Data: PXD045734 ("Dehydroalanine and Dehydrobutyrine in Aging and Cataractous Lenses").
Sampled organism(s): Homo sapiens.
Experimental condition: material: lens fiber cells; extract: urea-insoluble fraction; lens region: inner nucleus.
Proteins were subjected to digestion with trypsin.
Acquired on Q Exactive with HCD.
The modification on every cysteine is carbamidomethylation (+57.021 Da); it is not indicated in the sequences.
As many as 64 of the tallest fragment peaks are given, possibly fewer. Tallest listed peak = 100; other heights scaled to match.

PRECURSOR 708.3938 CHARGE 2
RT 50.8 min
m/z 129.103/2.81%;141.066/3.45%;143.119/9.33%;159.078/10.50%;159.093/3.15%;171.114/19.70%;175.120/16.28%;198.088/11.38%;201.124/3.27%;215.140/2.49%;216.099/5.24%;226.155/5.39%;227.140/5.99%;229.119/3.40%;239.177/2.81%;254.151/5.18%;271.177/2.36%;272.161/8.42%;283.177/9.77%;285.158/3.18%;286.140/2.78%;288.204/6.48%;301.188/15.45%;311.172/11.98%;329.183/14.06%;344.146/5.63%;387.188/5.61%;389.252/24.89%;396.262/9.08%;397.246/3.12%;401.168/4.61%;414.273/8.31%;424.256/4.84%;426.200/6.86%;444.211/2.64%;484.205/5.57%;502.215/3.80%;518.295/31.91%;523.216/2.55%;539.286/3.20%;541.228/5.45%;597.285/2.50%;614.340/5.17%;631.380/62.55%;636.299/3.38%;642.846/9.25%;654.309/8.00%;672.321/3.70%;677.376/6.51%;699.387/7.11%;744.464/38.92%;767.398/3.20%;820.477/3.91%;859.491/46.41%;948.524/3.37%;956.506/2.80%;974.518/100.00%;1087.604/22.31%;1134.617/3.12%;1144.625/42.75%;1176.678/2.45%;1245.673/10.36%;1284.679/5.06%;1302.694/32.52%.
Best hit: IGTGLDDILETIR
ID confidence: 0.99
Also possible: n/a
Precursor mass error: +4.4 ppm
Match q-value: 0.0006
Species: Homo sapiens
Neutral mass: 1414.773 Da
Peptide ends: one end was not made by the enzyme
Stretches of unproven order: none
Fragment annotation:
141.066: int. GT-H2O
143.119: a2
159.078: int. GT
171.114: b2
175.120: y1
198.088: int. GTG-H2O
201.124: int. LD-CO
215.140: int. TI
216.099: int. GTG
229.119: int. LD
254.151: b3-H2O
271.177: y2-NH3
272.161: b3
286.140: int. GLD
288.204: y2
301.188: a4
311.172: b4-H2O
329.183: b4
344.146: int. LDD
387.188: int. TGLD
389.252: y3
401.168: int. GLDD
424.256: b5-H2O
518.295: y4
539.286: b6-H2O
631.380: y5
642.846: y12-H2O²⁺
654.309: b7-H2O
672.321: b7
699.387: parent-H2O²⁺
744.464: y6
767.398: b8-H2O
859.491: y7
956.506: y8-H2O
974.518: y8
1087.604: y9
1144.625: y10
1245.673: y11
1284.679: y12-H2O
1302.694: y12